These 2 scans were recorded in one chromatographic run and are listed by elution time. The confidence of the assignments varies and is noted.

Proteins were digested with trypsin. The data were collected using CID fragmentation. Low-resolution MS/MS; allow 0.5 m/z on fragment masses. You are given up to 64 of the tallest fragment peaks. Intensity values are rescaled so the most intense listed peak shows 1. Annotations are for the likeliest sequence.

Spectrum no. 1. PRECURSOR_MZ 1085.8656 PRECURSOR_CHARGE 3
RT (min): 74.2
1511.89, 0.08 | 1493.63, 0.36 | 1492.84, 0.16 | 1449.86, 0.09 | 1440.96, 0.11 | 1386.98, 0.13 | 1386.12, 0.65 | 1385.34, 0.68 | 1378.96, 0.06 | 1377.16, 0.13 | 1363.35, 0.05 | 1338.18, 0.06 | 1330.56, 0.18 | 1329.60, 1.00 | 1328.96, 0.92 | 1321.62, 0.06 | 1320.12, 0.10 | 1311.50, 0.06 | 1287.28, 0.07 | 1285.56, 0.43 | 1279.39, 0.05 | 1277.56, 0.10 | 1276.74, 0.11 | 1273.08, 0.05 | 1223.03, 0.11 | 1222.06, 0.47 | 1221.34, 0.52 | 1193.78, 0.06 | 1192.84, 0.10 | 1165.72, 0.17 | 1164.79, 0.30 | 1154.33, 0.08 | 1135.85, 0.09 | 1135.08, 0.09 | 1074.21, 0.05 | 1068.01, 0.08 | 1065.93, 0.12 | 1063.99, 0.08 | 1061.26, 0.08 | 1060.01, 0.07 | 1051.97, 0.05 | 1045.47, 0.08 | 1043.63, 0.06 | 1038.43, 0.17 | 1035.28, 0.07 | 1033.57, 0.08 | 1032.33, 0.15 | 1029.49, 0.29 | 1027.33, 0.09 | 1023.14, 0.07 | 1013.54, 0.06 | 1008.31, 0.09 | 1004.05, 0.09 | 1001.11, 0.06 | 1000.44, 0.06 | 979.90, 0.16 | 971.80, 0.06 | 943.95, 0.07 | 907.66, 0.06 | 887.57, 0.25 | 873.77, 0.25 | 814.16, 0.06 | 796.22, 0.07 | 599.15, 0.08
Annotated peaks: y18++ = 979.90 | y19++ = 1029.49 | y21++ = 1135.85 | y23++ = 1221.34 | y24++ = 1285.56 | y25++ = 1329.60 | y26++ = 1385.34 | y27++ = 1449.86 | y28++ = 1493.63 | b6 = 599.15 | y24-H2O++ = 1276.74 | y25-H2O++ = 1320.12
Possible peptides:
  AAQSQLSQGDLVVAIDGVN[Deamidated]TDTMTHLEAQNK - toss-up
  AAQSQLSQGDLVVAIDGVNTDTMTHLEAQN[Deamidated]K - long shot
  AAQSQLSQGDLVVAIDGVNTDTMTHLEAQ[Deamidated]NK - long shot
  AAQSQLSQ[Deamidated]GDLVVAIDGVNTDTMTHLEAQNK - long shot
Too few site-determining ions to place the modification firmly.

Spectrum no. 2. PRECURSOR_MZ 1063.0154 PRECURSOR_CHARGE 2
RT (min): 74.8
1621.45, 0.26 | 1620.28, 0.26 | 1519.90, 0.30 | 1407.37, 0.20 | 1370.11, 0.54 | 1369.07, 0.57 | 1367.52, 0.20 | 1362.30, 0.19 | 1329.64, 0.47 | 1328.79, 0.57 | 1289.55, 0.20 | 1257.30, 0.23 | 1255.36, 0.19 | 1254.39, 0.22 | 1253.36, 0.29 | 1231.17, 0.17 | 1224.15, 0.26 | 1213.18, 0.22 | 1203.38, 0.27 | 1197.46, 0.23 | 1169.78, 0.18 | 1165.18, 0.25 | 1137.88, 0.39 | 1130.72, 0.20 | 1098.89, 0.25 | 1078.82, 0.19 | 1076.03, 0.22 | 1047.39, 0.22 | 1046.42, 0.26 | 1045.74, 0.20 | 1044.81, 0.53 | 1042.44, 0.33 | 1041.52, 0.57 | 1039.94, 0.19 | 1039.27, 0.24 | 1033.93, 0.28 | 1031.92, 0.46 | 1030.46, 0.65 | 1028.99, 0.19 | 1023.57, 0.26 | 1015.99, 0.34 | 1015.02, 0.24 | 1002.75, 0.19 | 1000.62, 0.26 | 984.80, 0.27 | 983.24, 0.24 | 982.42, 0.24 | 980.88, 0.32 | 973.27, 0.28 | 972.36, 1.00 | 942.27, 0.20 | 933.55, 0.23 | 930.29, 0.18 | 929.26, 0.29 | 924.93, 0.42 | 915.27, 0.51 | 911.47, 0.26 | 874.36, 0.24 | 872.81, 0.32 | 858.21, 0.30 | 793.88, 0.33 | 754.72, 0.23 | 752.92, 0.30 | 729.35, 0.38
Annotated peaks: no assignments
Possible peptides: unknown